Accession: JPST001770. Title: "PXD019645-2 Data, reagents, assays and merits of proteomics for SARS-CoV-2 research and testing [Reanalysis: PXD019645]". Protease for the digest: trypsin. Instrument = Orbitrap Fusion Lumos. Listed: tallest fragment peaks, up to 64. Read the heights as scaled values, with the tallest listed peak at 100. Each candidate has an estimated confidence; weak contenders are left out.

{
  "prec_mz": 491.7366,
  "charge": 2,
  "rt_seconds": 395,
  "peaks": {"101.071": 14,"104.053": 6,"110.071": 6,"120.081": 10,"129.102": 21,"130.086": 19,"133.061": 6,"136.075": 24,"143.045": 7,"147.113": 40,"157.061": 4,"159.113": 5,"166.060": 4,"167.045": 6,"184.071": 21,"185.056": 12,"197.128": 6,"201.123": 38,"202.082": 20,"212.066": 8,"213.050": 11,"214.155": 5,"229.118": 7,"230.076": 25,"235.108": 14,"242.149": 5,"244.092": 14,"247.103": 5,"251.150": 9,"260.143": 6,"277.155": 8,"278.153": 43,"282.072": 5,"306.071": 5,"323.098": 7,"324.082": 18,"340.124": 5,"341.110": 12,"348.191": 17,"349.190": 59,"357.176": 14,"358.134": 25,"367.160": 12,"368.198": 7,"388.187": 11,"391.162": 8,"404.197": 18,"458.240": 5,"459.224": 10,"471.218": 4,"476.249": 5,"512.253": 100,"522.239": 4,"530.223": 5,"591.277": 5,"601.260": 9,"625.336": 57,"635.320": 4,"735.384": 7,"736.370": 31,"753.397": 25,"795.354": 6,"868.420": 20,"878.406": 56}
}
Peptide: NDQIYAMK
Chance of being right: 0.99
Molecular formula: C42H67N11O14S
Error: -0.3 ppm
Explained intensity: 65%
Backbone bonds with an ion: 7 of 7
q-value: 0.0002
Measured neutral mass: 981.459 Da
Residues the ladder does not order: none
Peak labels: immonium Q at 101.071 | immonium M at 104.053 | y1-H2O+ at 129.102 | y1-NH3+ at 130.086 | immonium Y at 136.075 | y1+ at 147.113 | a2+ at 202.082 | b2-H2O+ at 212.066 | b2-NH3+ at 213.050 | internal-QI-CO at 214.155 | b2+ at 230.076 | internal-YA at 235.108 | internal-QI at 242.149 | internal-DQ at 244.092 | y2-H2O+ at 260.143 | internal-IY at 277.155 | y2+ at 278.153 | b3-H2O+ at 340.124 | b3-NH3+ at 341.110 | internal-IYA at 348.191 | y3+ at 349.190 | internal-DQI at 357.176 | b3+ at 358.134 | b4+ at 471.218 | internal-QIYA at 476.249 | y4+ at 512.253 | y5+ at 625.336 | y6-NH3+ at 736.370 | y6+ at 753.397 | y7+ at 868.420